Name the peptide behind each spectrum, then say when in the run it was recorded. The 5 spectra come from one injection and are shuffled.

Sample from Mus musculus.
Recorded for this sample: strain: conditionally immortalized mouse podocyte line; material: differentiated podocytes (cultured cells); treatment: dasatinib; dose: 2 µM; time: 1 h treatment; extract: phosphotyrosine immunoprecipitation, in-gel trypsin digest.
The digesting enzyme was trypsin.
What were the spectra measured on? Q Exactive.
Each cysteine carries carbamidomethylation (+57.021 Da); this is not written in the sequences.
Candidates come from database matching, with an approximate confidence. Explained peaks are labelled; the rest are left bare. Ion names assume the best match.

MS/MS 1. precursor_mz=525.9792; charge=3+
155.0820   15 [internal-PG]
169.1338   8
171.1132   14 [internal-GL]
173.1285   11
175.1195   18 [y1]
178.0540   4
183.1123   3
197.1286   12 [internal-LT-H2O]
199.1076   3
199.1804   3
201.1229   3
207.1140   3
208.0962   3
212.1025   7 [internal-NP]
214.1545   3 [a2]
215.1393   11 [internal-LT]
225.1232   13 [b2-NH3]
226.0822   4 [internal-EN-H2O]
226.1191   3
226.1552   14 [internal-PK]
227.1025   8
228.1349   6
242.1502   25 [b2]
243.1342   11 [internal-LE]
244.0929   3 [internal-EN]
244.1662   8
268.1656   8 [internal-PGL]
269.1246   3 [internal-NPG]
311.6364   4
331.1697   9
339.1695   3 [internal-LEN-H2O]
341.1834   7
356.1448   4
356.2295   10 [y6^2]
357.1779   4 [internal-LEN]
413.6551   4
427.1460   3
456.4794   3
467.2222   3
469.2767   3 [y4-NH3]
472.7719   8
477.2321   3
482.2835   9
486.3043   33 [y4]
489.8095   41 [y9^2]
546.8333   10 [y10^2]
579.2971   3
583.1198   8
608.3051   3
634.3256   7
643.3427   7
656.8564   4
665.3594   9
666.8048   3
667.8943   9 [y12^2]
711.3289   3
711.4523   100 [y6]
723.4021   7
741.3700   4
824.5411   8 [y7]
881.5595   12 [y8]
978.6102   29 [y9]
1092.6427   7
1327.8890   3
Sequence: LQLENPGLPKPLTR (99%)
Retention time: 116.6 min

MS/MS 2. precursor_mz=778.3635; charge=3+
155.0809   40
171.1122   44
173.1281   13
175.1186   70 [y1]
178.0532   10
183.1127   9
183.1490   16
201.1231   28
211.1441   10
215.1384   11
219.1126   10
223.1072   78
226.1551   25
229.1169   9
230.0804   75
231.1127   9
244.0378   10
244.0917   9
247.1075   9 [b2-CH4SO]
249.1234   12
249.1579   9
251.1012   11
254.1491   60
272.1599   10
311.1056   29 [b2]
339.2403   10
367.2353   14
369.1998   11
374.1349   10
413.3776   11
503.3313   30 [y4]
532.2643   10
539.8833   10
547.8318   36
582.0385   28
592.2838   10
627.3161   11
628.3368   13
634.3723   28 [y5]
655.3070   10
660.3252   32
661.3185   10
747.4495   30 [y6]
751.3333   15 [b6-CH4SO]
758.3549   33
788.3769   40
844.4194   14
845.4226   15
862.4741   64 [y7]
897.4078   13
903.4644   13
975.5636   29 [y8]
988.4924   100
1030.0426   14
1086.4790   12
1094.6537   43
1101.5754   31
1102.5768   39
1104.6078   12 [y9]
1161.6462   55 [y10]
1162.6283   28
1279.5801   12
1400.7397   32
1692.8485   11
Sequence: YM(ox)EFDLNNEGEIDLMSLKR (99%)
Likely co-fragmented peptide: GLTPGVIYEGQLISIQQYGHR (3+, m/z 777.08): b2 171.1122, b3 272.1599, y3 369.1998, y4 532.2643, y5 660.3252, y6 788.3769, y8 988.4924, y9 1101.5754
Retention time: 171.3 min

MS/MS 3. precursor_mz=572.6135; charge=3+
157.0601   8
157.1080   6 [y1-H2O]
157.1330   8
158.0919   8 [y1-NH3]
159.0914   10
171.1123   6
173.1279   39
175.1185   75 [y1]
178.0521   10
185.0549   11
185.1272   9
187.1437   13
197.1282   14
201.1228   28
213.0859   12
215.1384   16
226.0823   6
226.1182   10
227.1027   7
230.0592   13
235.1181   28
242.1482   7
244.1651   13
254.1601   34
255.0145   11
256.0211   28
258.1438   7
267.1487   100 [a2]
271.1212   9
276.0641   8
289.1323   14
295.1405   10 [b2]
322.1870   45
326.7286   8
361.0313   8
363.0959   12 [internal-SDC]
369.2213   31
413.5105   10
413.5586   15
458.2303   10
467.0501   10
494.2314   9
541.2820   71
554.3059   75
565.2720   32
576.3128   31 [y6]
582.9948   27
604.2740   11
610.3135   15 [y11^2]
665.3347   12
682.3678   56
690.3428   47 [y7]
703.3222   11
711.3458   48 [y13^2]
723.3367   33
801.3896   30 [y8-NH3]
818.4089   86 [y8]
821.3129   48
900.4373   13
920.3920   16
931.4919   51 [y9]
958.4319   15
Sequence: FFSDCKIQNGTSGVR (90%)
Retention time: 66.8 min

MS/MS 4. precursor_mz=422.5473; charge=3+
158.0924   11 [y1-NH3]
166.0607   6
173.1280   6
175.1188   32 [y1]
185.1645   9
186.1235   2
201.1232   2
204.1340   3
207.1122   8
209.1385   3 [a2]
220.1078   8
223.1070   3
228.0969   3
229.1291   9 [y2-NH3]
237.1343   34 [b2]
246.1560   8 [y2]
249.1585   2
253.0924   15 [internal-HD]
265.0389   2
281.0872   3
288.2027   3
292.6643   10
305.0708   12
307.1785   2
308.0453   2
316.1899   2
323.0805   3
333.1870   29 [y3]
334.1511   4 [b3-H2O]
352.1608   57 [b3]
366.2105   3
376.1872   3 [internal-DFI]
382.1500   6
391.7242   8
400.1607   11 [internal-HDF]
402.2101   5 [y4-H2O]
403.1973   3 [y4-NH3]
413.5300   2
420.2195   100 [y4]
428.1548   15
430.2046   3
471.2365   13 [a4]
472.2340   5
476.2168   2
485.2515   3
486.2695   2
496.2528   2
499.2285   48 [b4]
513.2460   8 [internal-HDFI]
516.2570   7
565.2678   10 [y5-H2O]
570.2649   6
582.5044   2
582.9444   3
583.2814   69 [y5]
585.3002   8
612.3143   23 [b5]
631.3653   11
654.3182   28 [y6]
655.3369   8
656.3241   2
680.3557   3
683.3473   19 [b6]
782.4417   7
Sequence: VHDFIAYSSAR (99%)
Retention time: 61.8 min

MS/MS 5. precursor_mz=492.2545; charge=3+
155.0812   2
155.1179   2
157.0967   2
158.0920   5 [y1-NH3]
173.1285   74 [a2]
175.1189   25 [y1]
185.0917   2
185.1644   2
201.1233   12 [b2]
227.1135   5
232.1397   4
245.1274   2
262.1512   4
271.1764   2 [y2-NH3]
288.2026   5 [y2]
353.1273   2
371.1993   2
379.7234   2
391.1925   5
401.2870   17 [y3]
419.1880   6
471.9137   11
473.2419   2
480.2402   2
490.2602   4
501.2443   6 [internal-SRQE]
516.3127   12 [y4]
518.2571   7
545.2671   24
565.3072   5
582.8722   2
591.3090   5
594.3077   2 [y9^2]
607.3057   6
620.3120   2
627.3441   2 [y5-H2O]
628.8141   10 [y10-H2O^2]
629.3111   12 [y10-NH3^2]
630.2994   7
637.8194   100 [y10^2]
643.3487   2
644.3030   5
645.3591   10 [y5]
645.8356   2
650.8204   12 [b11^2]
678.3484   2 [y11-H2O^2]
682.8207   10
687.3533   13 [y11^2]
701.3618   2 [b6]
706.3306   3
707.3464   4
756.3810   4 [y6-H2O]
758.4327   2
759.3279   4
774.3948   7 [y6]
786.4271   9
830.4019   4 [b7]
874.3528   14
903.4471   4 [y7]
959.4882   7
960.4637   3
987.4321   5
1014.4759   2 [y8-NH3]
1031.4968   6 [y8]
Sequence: TVSRQEEEDLLR (99%)
Retention time: 55.4 min